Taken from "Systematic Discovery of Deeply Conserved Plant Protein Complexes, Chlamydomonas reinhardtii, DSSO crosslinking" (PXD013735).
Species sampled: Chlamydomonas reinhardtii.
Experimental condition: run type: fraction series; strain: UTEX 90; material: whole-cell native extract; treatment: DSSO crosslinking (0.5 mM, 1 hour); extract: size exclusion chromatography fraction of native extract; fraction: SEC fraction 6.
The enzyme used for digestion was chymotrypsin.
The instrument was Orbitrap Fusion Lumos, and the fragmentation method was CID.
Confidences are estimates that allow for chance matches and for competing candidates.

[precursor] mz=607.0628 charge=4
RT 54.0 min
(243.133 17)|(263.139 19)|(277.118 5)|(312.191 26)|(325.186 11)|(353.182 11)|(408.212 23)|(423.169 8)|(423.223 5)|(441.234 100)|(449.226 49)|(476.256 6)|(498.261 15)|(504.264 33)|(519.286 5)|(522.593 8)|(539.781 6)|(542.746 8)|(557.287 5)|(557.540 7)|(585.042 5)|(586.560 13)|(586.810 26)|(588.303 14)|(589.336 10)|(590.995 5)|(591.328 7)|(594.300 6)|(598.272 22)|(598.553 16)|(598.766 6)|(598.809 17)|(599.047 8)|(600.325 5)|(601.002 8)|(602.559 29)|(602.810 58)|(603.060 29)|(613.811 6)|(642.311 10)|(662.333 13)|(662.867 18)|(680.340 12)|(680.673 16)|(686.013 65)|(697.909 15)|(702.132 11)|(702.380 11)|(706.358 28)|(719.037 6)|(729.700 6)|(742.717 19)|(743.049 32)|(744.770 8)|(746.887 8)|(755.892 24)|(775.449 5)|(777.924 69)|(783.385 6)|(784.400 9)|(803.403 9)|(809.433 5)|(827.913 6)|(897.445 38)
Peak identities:
m/z 897.445: y7
m/z 449.226: y7++
m/z 662.867: y11++
m/z 662.333: y16+++
m/z 686.013: y17+++ +A
m/z 719.037: y18+++ +V
m/z 742.717: y19+++ +A
m/z 557.287: y19++++
m/z 353.182: b4-NH3
m/z 542.746: b10-NH3++
m/z 642.311: b12-H2O++
m/z 706.358: b13-H2O++
m/z 755.892: b14-H2O++
m/z 602.559: prec-H2O++++
m/z 602.810: prec-NH3++++
m/z 557.540: y19++++ iso1
m/z 603.060: prec-NH3++++ iso1
m/z 743.049: y19+++ iso1
Best candidate: QAAVARNM(+15.99)NESLKVPEFRVSY (confidence 90%)
Elemental formula: C105H169N31O33S; Precursor mass error: +0.0 ppm; Protein match: Dihydrolipoamide acetyltransferase component of pyruvate dehydrogenase complex (CHLRE_03g158900v5, A0A2K3DW88); Location: 280-300; Organism: Chlamydomonas reinhardtii